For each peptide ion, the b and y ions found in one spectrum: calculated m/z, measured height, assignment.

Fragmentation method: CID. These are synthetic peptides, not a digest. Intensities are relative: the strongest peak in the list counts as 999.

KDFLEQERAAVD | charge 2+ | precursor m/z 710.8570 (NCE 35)
233.113 21 y2
244.129 47 b2
304.150 1 y3
375.187 5 y4
381.195 2 b6^2
391.198 28 b3
394.698 1 y7^2
445.716 2 b7^2
459.220 12 y8^2
504.282 34 b4
523.767 37 b8^2
531.289 100 y5
559.285 60 b9^2
589.296 5 y10^2
594.804 486 b10^2
633.324 72 b5
644.338 999 b11^2
646.810 10 y11^2
660.331 78 y6
761.383 22 b6
788.390 164 y7
890.425 45 b7
917.432 204 y8
1030.516 128 y9
1046.526 29 b8
1117.564 15 b9
1177.585 173 y10
1188.601 36 b10
1287.669 3 b11
1292.612 192 y11

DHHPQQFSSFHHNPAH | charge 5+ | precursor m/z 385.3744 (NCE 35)
156.077 217 y1
162.587 67 y3^2
195.580 24 b3^2
219.608 59 y4^2
227.114 32 y2
238.114 23 y6^3
244.106 9 b4^2
248.446 7 b6^3
253.093 126 b2
287.137 56 y7^3
288.138 150 y5^2
297.468 23 b7^3
308.135 85 b5^2
316.147 103 y8^3
324.167 165 y3
326.479 195 b8^3
355.490 88 b9^3
356.667 314 y6^2
372.165 999 b6^2
390.152 122 b3
394.181 35 y10^3
404.512 28 b10^3
430.202 204 y7^2
436.867 82 y11^3
438.210 73 y4
445.699 369 b7^2
473.718 860 y8^2
479.553 16 y12^3
487.205 42 b4
489.215 90 b8^2
495.885 245 b12^3
511.904 61 y13^3
517.234 256 y9^2
532.731 49 b9^2
533.899 83 b13^3
557.591 28 y14^3
566.250 1 b14^3
575.268 60 y5
590.768 15 y10^2
606.265 15 b10^2
615.263 19 b5
674.794 60 b11^2
712.327 8 y6
743.322 22 b6
743.324 22 b12^2
890.390 1 b7
904.412 1 y15^2
977.422 1 b8

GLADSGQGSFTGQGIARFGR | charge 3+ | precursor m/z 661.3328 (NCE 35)
232.140 4 y2
242.150 57 b3
268.159 7 y4^2
303.677 17 y5^2
357.177 62 b4
379.209 7 y3
388.730 17 y7^2
444.209 88 b5
452.759 6 y8^2
481.270 47 y9^2
501.230 31 b6
531.794 45 y10^2
535.310 6 y4
606.347 21 y5
629.289 92 b7
677.355 282 y13^2
686.310 19 b8
719.431 13 y6
741.384 202 y14^2
769.895 594 y15^2
773.342 25 b9
776.453 3 y7
802.395 5 b17^2
813.411 496 y16^2
870.924 817 y17^2
904.511 12 y8
906.443 999 y18^2
920.411 1 b10
961.533 9 y9
1021.458 12 b11
1062.580 1 y10
1078.480 4 b12
1206.539 7 b13
1209.649 1 y11
1263.560 1 b14

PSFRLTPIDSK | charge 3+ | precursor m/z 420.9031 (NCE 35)
147.113 15 y1
175.090 2 y3^2
185.092 27 b2
231.632 1 y4^2
234.145 683 y2
244.634 14 b4^2
280.158 50 y5^2
301.176 11 b5^2
330.682 6 y6^2
332.160 3 b3
349.172 12 y3
351.700 152 b6^2
387.224 3 y7^2
400.227 52 b7^2
456.769 27 b8^2
462.256 9 y4
465.274 9 y8^2
488.262 15 b4
514.282 999 b9^2
538.809 162 y9^2
557.798 11 b10^2
559.309 123 y5
582.325 334 y10^2
601.346 25 b5
660.356 4 y6
702.393 214 b6
773.440 3 y7
799.446 3 b7
912.530 9 b8
929.541 1 y8
1027.557 1 b9

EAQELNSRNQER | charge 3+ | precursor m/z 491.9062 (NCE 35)
175.119 12 y1
201.087 8 b2
216.614 4 y3^2
273.635 10 y4^2
304.162 35 y2
329.146 7 b3
351.686 34 y5^2
395.202 364 y6^2
432.220 18 y3
452.223 826 y7^2
458.188 7 b4
464.728 17 b8^2
508.765 928 y8^2
521.749 5 b9^2
546.263 101 y4
571.272 9 b5
573.286 999 y9^2
585.779 4 b10^2
637.316 146 y10^2
650.300 22 b11^2
672.834 21 y11^2
685.315 5 b6
702.364 3 y5
772.347 1 b7
1145.566 1 y9

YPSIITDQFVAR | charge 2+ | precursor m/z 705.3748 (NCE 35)
246.156 34 y2
261.123 60 b2
345.224 42 y3
348.155 57 b3
368.193 1 y6^2
418.717 1 y7^2
461.239 77 b4
475.259 39 y8^2
492.293 77 y4
531.801 3 y9^2
574.324 117 b5
575.317 37 y10^2
620.352 245 y5
623.843 485 y11^2
675.371 39 b6
735.378 230 y6
790.398 109 b7
836.426 888 y7
918.457 20 b8
949.510 999 y8
1062.594 162 y9
1065.525 18 b9
1149.626 336 y10
1164.594 29 b10
1235.631 18 b11
1246.679 14 y11